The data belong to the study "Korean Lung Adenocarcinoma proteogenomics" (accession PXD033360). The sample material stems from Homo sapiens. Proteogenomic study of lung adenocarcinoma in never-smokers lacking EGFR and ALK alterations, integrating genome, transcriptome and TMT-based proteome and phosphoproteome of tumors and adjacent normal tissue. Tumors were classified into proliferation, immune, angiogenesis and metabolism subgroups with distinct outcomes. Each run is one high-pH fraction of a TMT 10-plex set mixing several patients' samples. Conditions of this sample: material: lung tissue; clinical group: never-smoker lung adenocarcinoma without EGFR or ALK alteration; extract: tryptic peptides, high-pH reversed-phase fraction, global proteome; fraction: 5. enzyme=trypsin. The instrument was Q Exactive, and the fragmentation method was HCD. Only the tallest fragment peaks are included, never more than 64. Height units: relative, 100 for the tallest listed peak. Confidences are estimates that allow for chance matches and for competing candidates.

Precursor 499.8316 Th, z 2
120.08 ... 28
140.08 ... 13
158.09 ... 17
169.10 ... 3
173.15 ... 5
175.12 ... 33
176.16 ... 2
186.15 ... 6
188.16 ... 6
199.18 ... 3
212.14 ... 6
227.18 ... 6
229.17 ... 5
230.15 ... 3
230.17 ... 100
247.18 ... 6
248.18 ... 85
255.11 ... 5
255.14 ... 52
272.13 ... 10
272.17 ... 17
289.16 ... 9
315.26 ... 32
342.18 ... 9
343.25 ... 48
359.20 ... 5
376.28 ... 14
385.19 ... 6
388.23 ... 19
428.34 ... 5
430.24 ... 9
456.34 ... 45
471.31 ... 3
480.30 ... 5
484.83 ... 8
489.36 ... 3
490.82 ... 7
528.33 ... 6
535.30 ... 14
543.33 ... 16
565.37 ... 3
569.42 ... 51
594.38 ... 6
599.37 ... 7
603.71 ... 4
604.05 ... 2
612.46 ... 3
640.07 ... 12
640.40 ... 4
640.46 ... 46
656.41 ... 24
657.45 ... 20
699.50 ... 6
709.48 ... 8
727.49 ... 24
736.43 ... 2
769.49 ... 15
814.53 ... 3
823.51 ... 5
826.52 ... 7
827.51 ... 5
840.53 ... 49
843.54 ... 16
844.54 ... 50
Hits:
* (tmt)-LLLASPR | 0.99
Modified residues: a TMT 6/10/11-plex tag on the N-terminus; Formula: C43[13C]4H84N11[15N]O11; Precursor error: -0.1 ppm; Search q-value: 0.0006; Order taken from the database: none
Assigned peaks:
120.08 ... 28 (n/a)
140.08 ... 13 (n/a)
158.09 ... 17 (y1-NH3)
169.10 ... 3 (n/a)
173.15 ... 5 (n/a)
175.12 ... 33 (y1)
176.16 ... 2 (n/a)
186.15 ... 6 (n/a)
188.16 ... 6 (n/a)
199.18 ... 3 (int. LL-CO)
212.14 ... 6 (n/a)
227.18 ... 6 (int. LL)
229.17 ... 5 (n/a)
230.15 ... 3 (n/a)
230.17 ... 100 (intact tag)
247.18 ... 6 (n/a)
248.18 ... 85 (n/a)
255.11 ... 5 (n/a)
255.14 ... 52 (y2-NH3)
272.13 ... 10 (n/a)
272.17 ... 17 (y2)
289.16 ... 9 (n/a)
315.26 ... 32 (a1)
342.18 ... 9 (y3-NH3)
343.25 ... 48 (b1)
359.20 ... 5 (y3)
376.28 ... 14 (n/a)
385.19 ... 6 (n/a)
388.23 ... 19 (n/a)
428.34 ... 5 (a2)
430.24 ... 9 (y4)
456.34 ... 45 (b2)
471.31 ... 3 (n/a)
480.30 ... 5 (n/a)
484.83 ... 8 (n/a)
489.36 ... 3 (n/a)
490.82 ... 7 (precursor-H2O^2)
528.33 ... 6 (n/a)
535.30 ... 14 (n/a)
543.33 ... 16 (y5)
565.37 ... 3 (n/a)
569.42 ... 51 (b3)
594.38 ... 6 (n/a)
599.37 ... 7 (n/a)
603.71 ... 4 (n/a)
604.05 ... 2 (n/a)
612.46 ... 3 (a4)
640.07 ... 12 (n/a)
640.40 ... 4 (n/a)
640.46 ... 46 (b4)
656.41 ... 24 (y6)
657.45 ... 20 (n/a)
699.50 ... 6 (a5)
709.48 ... 8 (b5-H2O)
727.49 ... 24 (b5)
736.43 ... 2 (n/a)
769.49 ... 15 (n/a)
814.53 ... 3 (n/a)
823.51 ... 5 (n/a)
826.52 ... 7 (n/a)
827.51 ... 5 (n/a)
840.53 ... 49 (n/a)
843.54 ... 16 (n/a)
844.54 ... 50 (n/a)